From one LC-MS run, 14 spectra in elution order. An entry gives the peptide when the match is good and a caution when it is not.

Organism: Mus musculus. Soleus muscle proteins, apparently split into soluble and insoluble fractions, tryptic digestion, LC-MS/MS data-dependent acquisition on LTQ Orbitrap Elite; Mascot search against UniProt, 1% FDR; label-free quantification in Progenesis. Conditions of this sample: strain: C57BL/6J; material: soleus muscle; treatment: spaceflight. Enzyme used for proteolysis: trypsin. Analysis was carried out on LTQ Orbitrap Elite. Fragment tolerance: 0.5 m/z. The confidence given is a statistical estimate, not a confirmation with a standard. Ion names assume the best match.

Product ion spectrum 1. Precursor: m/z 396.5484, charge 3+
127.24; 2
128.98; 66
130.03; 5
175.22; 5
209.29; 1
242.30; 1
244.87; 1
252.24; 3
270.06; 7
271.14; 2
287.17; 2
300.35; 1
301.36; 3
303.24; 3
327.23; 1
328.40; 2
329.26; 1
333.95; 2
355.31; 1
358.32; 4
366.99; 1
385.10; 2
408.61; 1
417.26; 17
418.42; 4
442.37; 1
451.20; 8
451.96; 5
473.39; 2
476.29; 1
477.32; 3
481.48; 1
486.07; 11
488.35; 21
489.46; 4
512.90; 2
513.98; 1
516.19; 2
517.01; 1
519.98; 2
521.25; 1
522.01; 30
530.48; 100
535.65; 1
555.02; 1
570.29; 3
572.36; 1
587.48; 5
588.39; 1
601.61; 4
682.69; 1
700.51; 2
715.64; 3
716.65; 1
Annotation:
ion	m/z
y4	488.35
y3	417.26
y5	587.48
y1	175.22
y4 isotope	489.46
y3 isotope	418.42
b5++	301.36
b6	700.51
y5 isotope	588.39
Interpretation: LKDDEVAQ(deam)LR
Reliability: 98%
Calculated monoisotopic mass: 1186.6194 Da
Cleavages seen: 4 of 9
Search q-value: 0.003

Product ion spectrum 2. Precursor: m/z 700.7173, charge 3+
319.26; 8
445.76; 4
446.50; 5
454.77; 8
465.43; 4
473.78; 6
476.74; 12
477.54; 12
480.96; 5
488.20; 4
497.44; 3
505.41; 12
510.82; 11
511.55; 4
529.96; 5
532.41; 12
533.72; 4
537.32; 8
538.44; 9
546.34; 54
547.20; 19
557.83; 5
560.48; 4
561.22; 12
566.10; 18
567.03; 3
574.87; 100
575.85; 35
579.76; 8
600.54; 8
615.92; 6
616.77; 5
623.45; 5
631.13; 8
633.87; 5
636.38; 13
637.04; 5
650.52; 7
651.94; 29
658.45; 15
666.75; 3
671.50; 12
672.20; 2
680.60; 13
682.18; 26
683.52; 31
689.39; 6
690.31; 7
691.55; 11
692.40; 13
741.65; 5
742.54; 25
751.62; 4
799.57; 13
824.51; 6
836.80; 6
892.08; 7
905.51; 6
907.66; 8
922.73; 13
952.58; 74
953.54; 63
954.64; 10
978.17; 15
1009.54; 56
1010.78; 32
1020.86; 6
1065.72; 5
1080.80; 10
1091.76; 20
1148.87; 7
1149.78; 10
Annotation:
ion	m/z
b10++	574.87
y9	952.58
y7	742.54
b10-H2O++	566.10
y18+++	658.45
y17++	922.73
b5	636.38
y9++	476.74
y6	671.50
b9++	510.82
y10	1080.80
b8	907.66
y3	319.26
b10	1148.87
b11++	623.45
Interpretation: KKGQH(cam)AAEIQPLAQSHATK
Reliability: 25%
Also possible: KKGQHAAE(cam)IQPLAQSHATK, probability 25%; (cam)-KKGQHAAEIQPLAQSHATK, probability 5%; KK(cam)GQHAAEIQPLAQSHATK, probability 5%
The doubt is over which residue is modified.

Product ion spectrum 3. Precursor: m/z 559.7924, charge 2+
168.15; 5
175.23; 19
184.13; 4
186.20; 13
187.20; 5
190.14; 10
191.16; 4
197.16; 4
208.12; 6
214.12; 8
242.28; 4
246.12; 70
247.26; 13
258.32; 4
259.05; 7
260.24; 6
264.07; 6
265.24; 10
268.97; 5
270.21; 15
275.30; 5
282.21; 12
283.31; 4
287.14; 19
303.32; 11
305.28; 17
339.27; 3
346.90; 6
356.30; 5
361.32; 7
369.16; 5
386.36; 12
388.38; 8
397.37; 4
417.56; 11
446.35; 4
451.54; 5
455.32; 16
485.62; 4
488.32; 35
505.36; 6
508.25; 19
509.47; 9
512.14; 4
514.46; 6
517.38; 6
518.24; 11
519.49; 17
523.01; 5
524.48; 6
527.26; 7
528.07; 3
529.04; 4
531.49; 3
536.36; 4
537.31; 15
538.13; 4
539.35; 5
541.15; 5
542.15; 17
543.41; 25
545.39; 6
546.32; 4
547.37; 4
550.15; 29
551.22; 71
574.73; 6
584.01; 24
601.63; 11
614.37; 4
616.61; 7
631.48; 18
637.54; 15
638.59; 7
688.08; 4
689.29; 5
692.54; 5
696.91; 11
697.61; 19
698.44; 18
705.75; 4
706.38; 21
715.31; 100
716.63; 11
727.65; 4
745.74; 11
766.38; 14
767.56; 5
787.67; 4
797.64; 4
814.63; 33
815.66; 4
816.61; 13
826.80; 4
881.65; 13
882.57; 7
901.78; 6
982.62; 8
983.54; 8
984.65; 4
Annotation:
ion	m/z
y6	715.31
precursor-H2O++	551.22
y4	488.32
y7	814.63
y1	175.23
b2-H2O	287.14
b5	631.48
b2	305.28
b7	816.61
b3-H2O	386.36
b4	518.24
y5	601.63
y3	417.56
y2	303.32
a1	190.14
y7 isotope	815.66
b5-NH3	614.37
Interpretation: (cam)-C(cam)SVNLANKR
Reliability: 90%
Calculated monoisotopic mass: 1117.5662 Da
Cleavages seen: 7 of 8
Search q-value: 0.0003

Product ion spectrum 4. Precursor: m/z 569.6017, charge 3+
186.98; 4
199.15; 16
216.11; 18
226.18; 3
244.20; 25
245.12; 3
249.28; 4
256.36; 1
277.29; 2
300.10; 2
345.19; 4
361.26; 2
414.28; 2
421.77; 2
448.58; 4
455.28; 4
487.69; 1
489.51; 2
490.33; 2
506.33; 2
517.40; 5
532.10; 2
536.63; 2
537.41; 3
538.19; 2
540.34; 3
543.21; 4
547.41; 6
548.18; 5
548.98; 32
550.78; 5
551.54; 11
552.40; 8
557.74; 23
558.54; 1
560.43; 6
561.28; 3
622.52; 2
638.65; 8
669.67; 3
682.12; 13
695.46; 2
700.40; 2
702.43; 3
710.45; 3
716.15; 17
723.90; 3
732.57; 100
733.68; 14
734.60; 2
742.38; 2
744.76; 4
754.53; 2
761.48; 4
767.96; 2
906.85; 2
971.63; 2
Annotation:
ion	m/z
y13++	732.57
b2	244.20
a2	216.11
y12++	682.12
y11++	638.65
b3	345.19
b4-H2O	414.28
b5	489.51
Interpretation: (cam)-GETSGRVDDNEETIK
Reliability: 55%
Also possible: GE(cam)TSGRVDDNEETIK, probability 20%
The doubt is over which residue is modified.

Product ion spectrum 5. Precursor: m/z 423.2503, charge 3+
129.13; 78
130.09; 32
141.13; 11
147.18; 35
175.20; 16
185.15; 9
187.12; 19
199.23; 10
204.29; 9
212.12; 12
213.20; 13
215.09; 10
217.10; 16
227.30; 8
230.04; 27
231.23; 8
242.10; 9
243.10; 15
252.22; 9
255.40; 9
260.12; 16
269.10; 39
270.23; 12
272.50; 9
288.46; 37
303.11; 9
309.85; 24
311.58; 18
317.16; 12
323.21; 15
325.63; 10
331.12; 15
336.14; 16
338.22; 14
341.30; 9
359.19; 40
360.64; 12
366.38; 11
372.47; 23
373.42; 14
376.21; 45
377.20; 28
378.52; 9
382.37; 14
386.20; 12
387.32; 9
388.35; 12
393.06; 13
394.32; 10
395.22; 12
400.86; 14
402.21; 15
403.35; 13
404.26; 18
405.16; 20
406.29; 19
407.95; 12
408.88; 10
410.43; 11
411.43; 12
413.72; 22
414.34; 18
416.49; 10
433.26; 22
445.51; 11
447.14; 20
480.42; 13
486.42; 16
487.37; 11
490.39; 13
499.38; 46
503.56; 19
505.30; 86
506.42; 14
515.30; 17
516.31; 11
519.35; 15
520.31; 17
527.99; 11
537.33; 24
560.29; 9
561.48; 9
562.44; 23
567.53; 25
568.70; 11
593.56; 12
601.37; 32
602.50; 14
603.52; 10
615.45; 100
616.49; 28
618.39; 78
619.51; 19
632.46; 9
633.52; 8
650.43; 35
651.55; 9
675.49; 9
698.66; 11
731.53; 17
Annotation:
ion	m/z
y5	505.30
y6	618.39
y1-H2O	129.13
y4	376.21
y4-NH3	359.19
b4++	269.10
y1	147.18
b5	650.43
b4	537.33
y6++	309.85
y6 isotope	619.51
y7	731.53
b4-NH3	520.31
b4-H2O	519.35
b2	323.21
y5 isotope	506.42
b6++	382.37
y7++	366.38
b10++	561.48
b5 isotope	651.55
Interpretation: (cam)-KHTLIIEGATK
Reliability: 35%
Also possible: KH(cam)TLIIEGATK, probability 30%; K(cam)HTLIIEGATK, probability 10%
The doubt is over which residue is modified.

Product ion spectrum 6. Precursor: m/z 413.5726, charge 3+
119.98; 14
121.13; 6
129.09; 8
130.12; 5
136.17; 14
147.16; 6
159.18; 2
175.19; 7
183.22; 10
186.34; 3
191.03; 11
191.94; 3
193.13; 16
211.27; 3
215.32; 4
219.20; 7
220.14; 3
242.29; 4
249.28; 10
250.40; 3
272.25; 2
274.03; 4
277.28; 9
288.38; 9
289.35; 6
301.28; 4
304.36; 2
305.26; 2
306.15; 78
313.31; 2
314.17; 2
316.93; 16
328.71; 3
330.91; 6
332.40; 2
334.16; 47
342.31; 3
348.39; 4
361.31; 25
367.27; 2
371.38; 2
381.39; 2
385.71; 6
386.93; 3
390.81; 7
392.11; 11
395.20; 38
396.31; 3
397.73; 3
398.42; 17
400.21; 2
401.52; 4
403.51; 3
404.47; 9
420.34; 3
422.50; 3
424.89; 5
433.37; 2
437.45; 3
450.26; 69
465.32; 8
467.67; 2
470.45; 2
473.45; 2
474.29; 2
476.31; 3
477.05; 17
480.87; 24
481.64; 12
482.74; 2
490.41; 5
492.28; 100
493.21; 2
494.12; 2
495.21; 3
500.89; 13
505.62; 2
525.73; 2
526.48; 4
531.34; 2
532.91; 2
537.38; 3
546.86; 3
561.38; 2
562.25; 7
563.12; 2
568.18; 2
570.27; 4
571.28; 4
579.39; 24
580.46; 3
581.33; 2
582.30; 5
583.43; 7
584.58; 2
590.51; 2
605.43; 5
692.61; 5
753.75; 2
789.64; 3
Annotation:
ion	m/z
y4	492.28
b3	450.26
y7++	395.20
y5	579.39
y1-H2O	129.09
y1	147.16
y5 isotope	580.46
y4 isotope	493.21
Interpretation: (cam)-RVHPISTMIK
Reliability: 55%
Also possible: RVH(cam)PISTMIK, probability 15%
The doubt is over which residue is modified.

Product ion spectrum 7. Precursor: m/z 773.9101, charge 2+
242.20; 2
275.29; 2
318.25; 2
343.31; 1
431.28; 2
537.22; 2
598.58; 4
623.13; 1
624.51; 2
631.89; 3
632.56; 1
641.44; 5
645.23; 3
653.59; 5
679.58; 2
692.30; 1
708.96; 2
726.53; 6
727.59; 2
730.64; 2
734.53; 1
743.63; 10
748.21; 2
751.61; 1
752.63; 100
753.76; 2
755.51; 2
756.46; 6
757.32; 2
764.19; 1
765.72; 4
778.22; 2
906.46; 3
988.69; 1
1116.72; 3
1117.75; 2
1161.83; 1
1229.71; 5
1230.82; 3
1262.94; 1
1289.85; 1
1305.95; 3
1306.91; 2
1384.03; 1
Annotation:
ion	m/z
y6-NH3	752.63
b10	1229.71
y5	641.44
y10++	653.59
b9	1116.72
b10 isotope	1230.82
b7	906.46
b5-H2O	645.23
y5-NH3	624.51
b6	778.22
y6-NH3 isotope	753.76
y2	318.25
b2	242.20
b9 isotope	1117.75
Interpretation: LQTC(cam)C(cam)DKPLLK(carb)K
Reliability: 85%
Calculated monoisotopic mass: 1545.8007 Da
Cleavages seen: 5 of 11
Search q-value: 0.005

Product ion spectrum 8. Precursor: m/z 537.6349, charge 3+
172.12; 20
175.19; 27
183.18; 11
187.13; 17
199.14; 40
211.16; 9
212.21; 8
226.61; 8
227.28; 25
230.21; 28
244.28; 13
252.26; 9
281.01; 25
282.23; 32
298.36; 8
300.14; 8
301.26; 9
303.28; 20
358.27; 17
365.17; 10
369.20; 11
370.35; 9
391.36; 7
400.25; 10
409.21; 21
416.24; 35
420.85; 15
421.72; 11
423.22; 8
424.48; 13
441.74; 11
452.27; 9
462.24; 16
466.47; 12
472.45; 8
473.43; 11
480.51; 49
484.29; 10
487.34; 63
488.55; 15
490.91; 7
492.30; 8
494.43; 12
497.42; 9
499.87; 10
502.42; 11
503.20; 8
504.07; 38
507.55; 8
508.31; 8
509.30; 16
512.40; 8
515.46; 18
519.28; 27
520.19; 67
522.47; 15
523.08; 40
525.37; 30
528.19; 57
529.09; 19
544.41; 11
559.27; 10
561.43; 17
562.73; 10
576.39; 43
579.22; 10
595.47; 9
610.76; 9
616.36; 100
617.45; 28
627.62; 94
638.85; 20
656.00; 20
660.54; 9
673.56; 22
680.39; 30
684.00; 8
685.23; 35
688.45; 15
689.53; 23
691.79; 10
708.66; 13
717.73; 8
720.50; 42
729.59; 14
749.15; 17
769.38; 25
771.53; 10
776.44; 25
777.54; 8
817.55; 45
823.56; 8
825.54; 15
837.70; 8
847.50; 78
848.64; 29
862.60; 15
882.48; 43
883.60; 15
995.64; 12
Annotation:
ion	m/z
y5	616.36
y11++	627.62
y4	487.34
b9	882.48
y13++	720.50
y3	416.24
y5 isotope	617.45
y1	175.19
b8	769.38
b2	172.12
y2	303.28
y14++	749.15
b9 isotope	883.60
y6	729.59
b9++	441.74
b11++	562.73
Interpretation: (cam)-GGGEPKGELLEAIKR
Reliability: 35%
Also possible: GGGE(cam)PKGELLEAIKR, probability 15%; GGGEPKGE(cam)LLEAIKR, probability 10%; GGGEPK(cam)GELLEAIKR, probability 5%
The doubt is over which residue is modified.

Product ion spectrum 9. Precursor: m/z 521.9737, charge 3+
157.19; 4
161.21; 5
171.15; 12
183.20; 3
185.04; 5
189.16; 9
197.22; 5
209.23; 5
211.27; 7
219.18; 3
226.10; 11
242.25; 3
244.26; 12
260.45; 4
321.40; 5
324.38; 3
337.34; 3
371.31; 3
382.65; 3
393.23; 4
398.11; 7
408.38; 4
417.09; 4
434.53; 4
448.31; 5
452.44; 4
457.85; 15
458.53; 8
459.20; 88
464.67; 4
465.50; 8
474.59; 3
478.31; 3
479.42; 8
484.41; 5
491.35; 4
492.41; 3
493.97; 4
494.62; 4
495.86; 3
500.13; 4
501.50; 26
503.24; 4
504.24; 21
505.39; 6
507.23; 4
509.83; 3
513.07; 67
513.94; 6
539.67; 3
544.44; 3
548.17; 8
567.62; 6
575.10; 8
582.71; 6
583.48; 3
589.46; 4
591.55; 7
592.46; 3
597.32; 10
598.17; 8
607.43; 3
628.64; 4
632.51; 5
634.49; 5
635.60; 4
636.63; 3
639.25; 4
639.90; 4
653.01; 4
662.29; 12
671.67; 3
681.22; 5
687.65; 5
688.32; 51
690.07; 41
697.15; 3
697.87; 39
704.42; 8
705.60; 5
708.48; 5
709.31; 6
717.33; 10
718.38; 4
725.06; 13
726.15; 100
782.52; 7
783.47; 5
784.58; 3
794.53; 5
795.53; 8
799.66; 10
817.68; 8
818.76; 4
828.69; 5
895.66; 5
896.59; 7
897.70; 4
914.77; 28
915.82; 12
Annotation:
ion	m/z
y12++	726.15
b9++	513.07
b9-H2O++ or b9-NH3++	504.24
y11++	662.29
b5 or y10++	597.32
y7	896.59
b8	895.66
y7 isotope	897.70
y3	393.23
b3	371.31
b2	242.25
Interpretation: IKELIAR(me)GEFVM(ox)K
Reliability: 40%
Also possible: IKELIARGE(me)FVM(ox)K, probability 40%
The doubt is over which residue is modified.

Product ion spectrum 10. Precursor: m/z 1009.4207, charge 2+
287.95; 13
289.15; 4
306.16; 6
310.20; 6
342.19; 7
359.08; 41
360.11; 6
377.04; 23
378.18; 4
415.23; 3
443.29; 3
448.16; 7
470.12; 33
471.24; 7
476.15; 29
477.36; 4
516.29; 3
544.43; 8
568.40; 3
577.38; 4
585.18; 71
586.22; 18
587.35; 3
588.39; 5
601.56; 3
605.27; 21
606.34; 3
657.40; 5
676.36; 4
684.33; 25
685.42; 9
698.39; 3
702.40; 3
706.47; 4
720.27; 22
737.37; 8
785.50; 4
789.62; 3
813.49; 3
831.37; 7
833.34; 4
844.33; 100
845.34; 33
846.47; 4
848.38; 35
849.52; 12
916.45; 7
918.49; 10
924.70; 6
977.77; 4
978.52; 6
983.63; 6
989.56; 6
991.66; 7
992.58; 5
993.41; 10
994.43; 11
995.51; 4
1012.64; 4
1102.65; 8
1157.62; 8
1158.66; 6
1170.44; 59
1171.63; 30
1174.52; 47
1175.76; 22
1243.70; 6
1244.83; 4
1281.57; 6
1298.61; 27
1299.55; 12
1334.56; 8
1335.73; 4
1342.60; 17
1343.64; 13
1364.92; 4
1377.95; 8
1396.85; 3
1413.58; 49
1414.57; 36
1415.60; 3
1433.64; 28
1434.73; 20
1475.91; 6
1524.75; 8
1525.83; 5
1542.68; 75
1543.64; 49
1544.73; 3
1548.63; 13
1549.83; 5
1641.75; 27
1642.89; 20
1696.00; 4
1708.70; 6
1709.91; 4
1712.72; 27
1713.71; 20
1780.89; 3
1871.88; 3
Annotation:
ion	m/z
y6	844.33
y11	1542.68
y4	585.18
y8	1170.44
y10	1413.58
y11 isotope	1543.64
b9	1174.52
b3-H2O	359.08
y10 isotope	1414.57
b7	848.38
y3	470.12
y6 isotope	845.34
y8 isotope	1171.63
b4	476.15
b11	1433.64
y13	1712.72
y9	1298.61
y12	1641.75
y5	684.33
b3	377.04
b6	720.27
b5	605.27
y12 isotope	1642.89
b11 isotope	1434.73
y13 isotope	1713.71
y4 isotope	586.22
b12	1548.63
b7 isotope	849.52
y9 isotope	1299.55
b8-NH3	994.43
b8-H2O	993.41
y5 isotope	685.42
b10	1334.56
b9-NH3	1157.62
b7-NH3	831.37
y3 isotope	471.24
a4	448.16
y9-NH3	1281.57
b2	306.16
b13	1708.70
y2	310.20
b9-NH3 isotope	1158.66
b12 isotope	1549.83
b8-NH3 isotope	995.51
b10 isotope	1335.73
a5	577.38
b3 isotope	378.18
b5 isotope	606.34
b6-H2O	702.40
Interpretation: (cam)-FTAVEDQYYC(cam)VDC(cam)YK
Reliability: 70%

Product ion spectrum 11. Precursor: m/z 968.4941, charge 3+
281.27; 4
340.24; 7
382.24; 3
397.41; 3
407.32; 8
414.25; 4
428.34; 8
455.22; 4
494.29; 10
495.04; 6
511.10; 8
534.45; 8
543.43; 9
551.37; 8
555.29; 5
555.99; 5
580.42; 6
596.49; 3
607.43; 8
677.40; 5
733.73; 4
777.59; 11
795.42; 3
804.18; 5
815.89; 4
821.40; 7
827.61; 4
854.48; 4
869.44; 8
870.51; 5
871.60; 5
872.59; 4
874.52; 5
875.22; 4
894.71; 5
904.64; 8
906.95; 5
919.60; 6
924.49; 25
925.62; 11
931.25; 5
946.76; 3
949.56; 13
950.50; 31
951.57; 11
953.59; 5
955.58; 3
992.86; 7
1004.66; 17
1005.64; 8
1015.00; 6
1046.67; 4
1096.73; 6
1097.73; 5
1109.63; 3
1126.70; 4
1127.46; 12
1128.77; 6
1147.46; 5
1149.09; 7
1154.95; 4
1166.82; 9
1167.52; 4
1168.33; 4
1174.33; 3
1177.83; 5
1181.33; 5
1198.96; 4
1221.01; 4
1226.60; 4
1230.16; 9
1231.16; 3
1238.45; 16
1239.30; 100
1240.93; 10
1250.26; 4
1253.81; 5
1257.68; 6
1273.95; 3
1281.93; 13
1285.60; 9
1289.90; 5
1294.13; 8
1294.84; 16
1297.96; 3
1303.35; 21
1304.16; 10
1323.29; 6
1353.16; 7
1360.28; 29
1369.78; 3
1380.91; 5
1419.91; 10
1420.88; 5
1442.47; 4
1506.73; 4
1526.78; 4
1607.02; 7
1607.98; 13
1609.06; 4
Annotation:
ion	m/z
y25++	1303.35
y20++	1004.66
y24++	1238.45
y12	1281.93
b10	1127.46
y7	777.59
y4	494.29
y11	1166.82
y3	407.32
b16++ or y25+++	869.44
y5	607.43
b3	428.34
b22++	1149.09
y15	1607.02
b8	953.59
b2-H2O	281.27
b10-H2O	1109.63
Interpretation: K(cam)IEPELEGSSAVTSHDSSTNGLISFIK
Reliability: 35%
Also possible: (cam)-KIEPELEGSSAVTSHDSSTNGLISFIK, probability 30%
The doubt is over which residue is modified.

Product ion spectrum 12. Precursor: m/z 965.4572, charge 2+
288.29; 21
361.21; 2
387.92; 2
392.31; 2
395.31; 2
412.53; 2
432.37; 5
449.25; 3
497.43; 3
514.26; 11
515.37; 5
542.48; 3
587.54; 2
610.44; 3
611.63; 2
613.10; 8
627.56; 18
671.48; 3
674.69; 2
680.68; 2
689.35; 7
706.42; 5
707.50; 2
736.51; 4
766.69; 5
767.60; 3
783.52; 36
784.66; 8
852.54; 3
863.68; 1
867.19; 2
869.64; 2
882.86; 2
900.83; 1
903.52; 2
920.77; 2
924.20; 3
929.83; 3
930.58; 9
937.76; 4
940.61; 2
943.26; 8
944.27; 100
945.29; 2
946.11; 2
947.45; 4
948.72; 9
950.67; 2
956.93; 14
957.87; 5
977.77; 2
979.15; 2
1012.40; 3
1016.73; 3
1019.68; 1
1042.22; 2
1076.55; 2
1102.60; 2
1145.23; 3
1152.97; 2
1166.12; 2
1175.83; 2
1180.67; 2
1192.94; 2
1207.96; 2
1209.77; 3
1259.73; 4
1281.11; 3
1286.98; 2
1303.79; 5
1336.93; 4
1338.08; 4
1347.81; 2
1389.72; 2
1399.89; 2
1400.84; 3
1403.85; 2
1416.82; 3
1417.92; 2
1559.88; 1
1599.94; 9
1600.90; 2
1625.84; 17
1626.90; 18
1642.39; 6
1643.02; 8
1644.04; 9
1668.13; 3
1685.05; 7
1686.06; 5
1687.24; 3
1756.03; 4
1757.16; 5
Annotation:
ion	m/z
y6	783.52
y2	288.29
b13-NH3 isotope	1626.90
y5	627.56
b13-NH3	1625.84
y4	514.26
y6 isotope	784.66
y9++	613.10
b6-NH3	689.35
b4-NH3	432.37
b10	1303.79
b14 isotope	1757.16
b6	706.42
b14	1756.03
b7-NH3	852.54
b4	449.25
b11	1416.82
y4-NH3	497.43
y5-NH3	610.44
b6 isotope	707.50
b3-NH3	361.21
b11 isotope	1417.92
Interpretation: (carb)-GYNAQEYYDRIPELR
Reliability: 80%

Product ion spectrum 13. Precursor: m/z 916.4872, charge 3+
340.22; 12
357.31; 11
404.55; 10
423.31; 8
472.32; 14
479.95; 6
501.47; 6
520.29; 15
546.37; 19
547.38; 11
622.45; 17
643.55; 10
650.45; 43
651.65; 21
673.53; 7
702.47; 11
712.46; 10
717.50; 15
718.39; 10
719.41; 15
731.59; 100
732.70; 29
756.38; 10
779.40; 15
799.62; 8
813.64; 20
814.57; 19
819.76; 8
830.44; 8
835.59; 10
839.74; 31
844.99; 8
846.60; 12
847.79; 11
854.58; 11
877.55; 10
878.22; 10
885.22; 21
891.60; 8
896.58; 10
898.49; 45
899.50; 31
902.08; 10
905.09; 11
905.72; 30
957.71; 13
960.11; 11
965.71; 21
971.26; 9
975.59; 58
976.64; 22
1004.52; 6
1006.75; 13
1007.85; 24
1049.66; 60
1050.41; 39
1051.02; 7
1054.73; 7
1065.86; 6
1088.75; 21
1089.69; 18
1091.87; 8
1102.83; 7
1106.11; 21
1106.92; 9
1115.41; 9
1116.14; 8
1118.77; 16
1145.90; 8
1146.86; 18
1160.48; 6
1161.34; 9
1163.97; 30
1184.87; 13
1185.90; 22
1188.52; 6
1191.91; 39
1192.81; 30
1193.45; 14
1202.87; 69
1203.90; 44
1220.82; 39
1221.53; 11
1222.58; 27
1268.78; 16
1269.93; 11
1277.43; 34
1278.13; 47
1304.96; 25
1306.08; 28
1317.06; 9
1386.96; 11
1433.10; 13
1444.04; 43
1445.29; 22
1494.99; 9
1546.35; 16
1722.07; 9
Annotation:
ion	m/z
y7	731.59
y11	1202.87
y20++	1049.66
y9	975.59
y11 isotope	1203.90
y14	1444.04
b6	650.45
b11	1191.91
y23++	1220.82
y24++	1277.43
b11 isotope	1192.81
y7 isotope	732.70
b12	1304.96
y9 isotope	976.64
y10	1088.75
b9	965.71
b6 isotope	651.65
y5	546.37
y10 isotope	1089.69
y15++	779.40
y11-H2O	1184.87
b14	1433.10
y9-H2O	957.71
y8	846.60
y13	1386.96
y16++	835.59
b17-H2O++	878.22
b4	423.31
Interpretation: GHLDNISNNLLIGAINIEN(deam)GKANSVR
Reliability: 85%
Calculated monoisotopic mass: 2746.4362 Da
Cleavages seen: 16 of 25

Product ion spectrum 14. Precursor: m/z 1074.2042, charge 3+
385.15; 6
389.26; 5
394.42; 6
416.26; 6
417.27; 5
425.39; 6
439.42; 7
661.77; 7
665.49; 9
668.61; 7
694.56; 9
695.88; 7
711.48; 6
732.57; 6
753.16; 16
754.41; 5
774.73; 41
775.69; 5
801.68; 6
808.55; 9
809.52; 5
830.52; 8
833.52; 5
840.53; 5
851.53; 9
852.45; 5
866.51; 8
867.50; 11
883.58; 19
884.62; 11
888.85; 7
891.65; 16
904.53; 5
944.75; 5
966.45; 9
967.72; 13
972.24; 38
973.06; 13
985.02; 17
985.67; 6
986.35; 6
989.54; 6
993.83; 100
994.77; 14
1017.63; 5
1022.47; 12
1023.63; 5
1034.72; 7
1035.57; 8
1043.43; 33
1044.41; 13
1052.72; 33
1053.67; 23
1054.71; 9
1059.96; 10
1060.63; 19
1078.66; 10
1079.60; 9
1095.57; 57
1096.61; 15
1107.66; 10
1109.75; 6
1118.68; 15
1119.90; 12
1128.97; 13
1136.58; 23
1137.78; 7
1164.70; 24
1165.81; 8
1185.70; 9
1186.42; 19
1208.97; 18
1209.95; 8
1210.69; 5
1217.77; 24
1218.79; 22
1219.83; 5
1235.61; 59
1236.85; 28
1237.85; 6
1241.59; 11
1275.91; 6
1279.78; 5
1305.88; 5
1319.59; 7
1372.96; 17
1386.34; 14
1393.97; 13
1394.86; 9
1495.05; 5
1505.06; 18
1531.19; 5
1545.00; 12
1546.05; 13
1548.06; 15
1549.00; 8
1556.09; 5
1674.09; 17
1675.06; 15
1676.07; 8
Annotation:
ion	m/z
y14++	774.73
y20-H2O++	1043.43
y20++	1052.72
b21++	1022.47
b22++	1078.66
b24++	1185.70
b16++	808.55
a10	989.54
b10	1017.63
Interpretation: VAVGQEQAFSVNTRGAGGQGQLDVRM(ox)TSPSR via the M+1 peak
Reliability: 30%